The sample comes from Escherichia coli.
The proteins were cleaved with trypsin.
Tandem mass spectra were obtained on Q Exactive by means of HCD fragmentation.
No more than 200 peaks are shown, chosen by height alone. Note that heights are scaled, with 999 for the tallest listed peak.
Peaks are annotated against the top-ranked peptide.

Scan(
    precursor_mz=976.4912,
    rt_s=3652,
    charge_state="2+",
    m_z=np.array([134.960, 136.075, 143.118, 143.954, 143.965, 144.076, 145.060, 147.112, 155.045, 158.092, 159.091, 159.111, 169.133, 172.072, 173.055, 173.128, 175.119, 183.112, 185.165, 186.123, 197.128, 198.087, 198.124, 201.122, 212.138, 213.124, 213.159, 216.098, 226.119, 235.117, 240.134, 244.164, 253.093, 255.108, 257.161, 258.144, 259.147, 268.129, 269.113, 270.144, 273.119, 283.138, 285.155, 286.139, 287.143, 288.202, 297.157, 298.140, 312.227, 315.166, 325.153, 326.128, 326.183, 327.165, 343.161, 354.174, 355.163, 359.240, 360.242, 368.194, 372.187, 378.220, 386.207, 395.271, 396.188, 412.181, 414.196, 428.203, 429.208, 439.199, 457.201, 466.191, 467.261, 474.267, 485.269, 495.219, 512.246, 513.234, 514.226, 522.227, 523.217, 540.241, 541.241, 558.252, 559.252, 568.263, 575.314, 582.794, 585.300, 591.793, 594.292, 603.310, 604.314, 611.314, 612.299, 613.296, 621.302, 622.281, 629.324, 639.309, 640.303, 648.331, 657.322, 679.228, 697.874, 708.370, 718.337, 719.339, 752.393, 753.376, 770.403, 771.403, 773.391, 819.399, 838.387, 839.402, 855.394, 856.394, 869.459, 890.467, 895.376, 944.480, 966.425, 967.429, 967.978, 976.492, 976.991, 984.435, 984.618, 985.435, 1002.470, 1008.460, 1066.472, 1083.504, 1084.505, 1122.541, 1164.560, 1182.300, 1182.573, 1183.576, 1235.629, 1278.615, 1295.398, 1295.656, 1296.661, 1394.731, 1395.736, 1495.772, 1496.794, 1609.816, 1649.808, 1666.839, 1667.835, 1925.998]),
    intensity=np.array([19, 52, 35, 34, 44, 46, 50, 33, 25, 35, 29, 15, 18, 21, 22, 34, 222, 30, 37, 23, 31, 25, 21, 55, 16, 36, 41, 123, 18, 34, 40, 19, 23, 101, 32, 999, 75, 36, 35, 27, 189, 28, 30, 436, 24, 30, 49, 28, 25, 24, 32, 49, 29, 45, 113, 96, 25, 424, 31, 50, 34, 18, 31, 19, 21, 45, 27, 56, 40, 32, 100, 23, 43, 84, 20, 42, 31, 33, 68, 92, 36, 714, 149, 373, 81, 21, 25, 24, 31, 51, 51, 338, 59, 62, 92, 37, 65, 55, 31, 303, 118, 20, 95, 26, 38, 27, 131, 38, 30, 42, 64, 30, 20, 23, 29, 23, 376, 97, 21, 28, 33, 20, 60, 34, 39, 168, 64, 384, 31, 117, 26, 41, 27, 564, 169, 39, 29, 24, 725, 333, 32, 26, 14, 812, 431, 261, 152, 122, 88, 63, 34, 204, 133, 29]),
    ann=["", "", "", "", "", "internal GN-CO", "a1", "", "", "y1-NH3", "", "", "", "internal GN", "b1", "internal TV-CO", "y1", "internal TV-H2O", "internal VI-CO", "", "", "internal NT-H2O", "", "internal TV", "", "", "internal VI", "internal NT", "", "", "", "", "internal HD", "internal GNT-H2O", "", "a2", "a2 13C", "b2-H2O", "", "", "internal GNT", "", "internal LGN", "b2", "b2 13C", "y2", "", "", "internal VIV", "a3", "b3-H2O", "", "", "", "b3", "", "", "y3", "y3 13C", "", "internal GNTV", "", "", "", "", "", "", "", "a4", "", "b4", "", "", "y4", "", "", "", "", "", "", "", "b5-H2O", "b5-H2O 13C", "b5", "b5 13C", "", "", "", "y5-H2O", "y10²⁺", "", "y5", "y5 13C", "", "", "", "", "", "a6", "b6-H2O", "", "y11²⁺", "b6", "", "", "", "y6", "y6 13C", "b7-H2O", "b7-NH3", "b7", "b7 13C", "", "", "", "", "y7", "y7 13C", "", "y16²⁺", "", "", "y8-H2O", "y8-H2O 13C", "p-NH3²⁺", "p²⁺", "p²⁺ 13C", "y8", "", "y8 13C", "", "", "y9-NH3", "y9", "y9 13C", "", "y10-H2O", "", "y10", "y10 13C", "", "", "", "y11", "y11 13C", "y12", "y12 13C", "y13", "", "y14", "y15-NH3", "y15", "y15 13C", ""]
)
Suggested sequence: (cam)-DLGNTVIVVEHDEDAIR
Reliability: 0.65
Alternative assignments: D(cam)LGNTVIVVEHDEDAIR (prob. 0.20)
These differ only in where the modification sits.
Precursor neutral mass: 1950.968 Da